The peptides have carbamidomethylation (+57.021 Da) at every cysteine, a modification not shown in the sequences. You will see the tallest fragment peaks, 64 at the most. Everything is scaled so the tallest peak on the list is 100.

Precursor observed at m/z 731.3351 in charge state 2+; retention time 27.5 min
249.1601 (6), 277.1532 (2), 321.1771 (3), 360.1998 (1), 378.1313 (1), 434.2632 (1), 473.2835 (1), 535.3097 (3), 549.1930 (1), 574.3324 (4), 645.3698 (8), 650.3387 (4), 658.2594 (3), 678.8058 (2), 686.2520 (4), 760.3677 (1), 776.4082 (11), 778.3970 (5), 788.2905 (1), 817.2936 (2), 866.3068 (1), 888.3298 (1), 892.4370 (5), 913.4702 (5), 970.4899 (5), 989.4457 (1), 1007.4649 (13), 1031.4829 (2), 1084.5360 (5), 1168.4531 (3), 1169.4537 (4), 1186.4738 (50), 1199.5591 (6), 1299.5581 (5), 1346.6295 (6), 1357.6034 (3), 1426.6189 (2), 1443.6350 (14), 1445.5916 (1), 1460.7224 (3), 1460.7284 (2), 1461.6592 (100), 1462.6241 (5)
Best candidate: DFDNGHMATINAR, probability 0.99
Modifications: none
Error: +6.1 ppm
Cleavages seen: 10 of 12
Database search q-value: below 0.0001
Precursor neutral mass: 1460.656 Da
Explained peaks: 1461.6592: precursor | 776.4082: y7 | 645.3698: y6 | 1346.6295: y12 | 1199.5591: y11 | 913.4702: y8 | 1084.5360: y10 | 970.4899: y9 | 686.2520: b6 | 574.3324: y5 | 658.2594: a6 | 817.2936: b7 | 378.1313: b3 | 888.3298: b8 | 360.1998: y3 | 473.2835: y4 | 549.1930: b5

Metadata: Source organism: Chryseobacterium nematophagum. The protein sample was treated with trypsin for digestion. Data were collected on timsTOF HT.